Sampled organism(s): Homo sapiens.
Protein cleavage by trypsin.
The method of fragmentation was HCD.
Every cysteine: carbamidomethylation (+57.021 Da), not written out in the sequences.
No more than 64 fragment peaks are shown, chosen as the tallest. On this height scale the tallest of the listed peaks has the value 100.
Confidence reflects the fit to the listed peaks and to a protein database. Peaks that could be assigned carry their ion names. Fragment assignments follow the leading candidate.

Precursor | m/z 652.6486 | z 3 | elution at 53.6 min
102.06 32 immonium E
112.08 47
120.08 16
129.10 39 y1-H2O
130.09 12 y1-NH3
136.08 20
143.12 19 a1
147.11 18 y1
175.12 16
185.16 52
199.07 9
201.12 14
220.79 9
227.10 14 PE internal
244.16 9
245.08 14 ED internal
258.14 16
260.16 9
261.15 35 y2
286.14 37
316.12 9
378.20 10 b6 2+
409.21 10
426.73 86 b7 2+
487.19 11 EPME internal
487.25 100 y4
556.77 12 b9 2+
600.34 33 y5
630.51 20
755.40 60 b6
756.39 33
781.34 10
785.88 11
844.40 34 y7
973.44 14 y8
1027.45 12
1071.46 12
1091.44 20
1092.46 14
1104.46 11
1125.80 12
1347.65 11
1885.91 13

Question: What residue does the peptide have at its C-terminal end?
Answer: The residue is lysine (K).

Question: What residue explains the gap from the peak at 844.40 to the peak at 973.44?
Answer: Here the gap is 129.04, a match for glutamate (E) with its residue mass of 129.04.

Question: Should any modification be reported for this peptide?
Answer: Yes, the peptide is modified: acetylation on the N-terminus.

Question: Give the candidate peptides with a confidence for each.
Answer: (ac)-KETKPEPMEEDLPENK
Chance of being right: 0.98
Next best: nothing close

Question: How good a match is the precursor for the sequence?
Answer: Calculation gives m/z 652.6471, hence an error of +2.3 ppm.